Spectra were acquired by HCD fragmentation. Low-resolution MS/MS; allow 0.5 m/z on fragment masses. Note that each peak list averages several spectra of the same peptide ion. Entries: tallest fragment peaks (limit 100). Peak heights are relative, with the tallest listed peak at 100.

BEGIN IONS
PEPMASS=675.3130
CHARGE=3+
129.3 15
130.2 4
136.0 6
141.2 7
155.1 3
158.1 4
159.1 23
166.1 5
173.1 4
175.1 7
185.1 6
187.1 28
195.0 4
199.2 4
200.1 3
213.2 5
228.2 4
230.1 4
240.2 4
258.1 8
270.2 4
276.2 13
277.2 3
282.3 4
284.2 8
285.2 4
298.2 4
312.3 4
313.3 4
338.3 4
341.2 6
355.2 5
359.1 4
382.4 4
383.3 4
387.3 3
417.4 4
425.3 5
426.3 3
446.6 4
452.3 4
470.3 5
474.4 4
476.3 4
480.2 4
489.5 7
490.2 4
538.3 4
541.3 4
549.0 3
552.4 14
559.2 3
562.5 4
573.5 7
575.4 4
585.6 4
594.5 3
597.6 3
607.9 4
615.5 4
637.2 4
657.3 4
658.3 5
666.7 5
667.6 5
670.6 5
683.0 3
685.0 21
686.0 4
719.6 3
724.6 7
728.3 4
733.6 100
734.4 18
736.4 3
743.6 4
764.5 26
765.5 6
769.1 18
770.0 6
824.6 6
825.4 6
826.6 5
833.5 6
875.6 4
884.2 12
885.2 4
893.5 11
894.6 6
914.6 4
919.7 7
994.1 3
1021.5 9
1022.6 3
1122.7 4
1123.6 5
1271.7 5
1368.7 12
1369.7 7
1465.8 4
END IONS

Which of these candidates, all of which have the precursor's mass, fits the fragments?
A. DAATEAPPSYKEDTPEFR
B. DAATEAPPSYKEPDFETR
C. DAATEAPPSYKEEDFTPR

Pick B, DAATEAPPSYKEPDFETR.

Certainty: confident, 99%
Peak assignments: 733.6 is y12++, 187.1 is b2, 764.5 is y6, 159.1 is a2, 685.0 is y11++, 769.1 is y13++, 552.4 is y4, 276.2 is y2, 1368.7 is y11, 884.2 is y15++, 893.5 is y7, 1021.5 is y8, 258.1 is b3, 1369.7 is y11 isotope, 175.1 is y1, 833.5 is y14++, 765.5 is y6 isotope, 136.0 is imm(Y), 894.6 is y7 isotope, 341.2 is b4-H2O, 470.3 is b5-H2O, 1271.7 is y10, 240.2 is b3-H2O, 359.1 is b4, 158.1 is y1-NH3, 1465.8 is y12, 541.3 is b6-H2O, 230.1 is a3, 1022.6 is y8 isotope, 387.3 is y3-H2O